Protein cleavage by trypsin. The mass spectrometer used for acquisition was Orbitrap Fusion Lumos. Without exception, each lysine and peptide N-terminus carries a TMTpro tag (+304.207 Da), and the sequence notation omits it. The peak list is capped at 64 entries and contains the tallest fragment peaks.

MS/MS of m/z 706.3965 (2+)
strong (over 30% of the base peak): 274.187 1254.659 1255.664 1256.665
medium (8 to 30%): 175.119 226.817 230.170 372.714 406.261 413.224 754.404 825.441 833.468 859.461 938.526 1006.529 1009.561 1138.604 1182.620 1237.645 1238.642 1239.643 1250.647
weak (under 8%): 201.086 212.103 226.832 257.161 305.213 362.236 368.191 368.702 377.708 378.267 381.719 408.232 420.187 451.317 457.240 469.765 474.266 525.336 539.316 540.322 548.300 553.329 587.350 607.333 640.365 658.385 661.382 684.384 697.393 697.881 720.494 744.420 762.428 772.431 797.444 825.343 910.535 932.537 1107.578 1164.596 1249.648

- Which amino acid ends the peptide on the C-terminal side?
  R (arginine).

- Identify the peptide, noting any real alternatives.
  TFSNAIAEVR, firm, 99%

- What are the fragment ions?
  175.119 is y1+, 274.187 is y2+, 474.266 is y4+, 587.350 is y5+, 658.385 is y6+, 772.431 is y7+, 859.461 is y8+, 1006.529 is y9+, 406.261 is b1+, 553.329 is b2+, 640.365 is b3+, 754.404 is b4+, 825.441 is b5+, 938.526 is b6+, 1009.561 is b7+, 1138.604 is b8+, 257.161 is y2-NH3+, 457.240 is y4-NH3+, 378.267 is a1+, 525.336 is a2+, 797.444 is a5+, 910.535 is a6+, 697.393 is prec-H2O++, 697.881 is prec-NH3++, 420.187 is FSNA internal, 305.213 is whole tag

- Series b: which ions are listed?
  b1, b2, b3, b4, b5, b6, b7 and b8.

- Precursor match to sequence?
  By calculation the m/z is 706.3969, which means an error of -0.5 ppm.

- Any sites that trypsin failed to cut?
  There are none.

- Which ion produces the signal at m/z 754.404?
  Assignment for m/z 754.404: b4+, i.e. the first 4 residues (TFSN), charge 1+.